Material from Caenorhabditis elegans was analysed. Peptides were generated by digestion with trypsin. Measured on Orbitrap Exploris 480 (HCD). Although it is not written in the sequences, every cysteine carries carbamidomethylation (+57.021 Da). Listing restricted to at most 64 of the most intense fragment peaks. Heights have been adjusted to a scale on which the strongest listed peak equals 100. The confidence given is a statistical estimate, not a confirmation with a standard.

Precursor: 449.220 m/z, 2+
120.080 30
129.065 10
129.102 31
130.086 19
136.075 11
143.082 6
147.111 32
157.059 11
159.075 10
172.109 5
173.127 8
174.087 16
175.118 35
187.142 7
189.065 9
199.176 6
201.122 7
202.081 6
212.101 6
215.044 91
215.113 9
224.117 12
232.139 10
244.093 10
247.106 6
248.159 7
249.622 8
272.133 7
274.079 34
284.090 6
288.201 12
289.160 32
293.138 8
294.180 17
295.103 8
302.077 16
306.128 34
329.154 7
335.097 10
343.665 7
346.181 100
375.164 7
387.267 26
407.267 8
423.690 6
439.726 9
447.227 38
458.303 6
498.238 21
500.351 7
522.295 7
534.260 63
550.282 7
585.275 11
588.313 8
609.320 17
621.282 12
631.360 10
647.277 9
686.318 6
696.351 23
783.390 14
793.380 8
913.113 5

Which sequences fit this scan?
NSSSDLFK
Certainty: high

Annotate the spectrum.
147.11 (y1) | 294.18 (y2) | 407.27 (y3) | 522.30 (y4) | 609.32 (y5) | 696.35 (y6) | 783.39 (y7) | 202.08 (b2) | 129.10 (y1-H2O) | 130.09 (y1-NH3) | 174.09 (a2) | 120.08 (imm. F)

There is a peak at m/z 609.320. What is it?
Peak at m/z 609.320, assigned y5: the last 5 residues (SDLFK), charge 1+.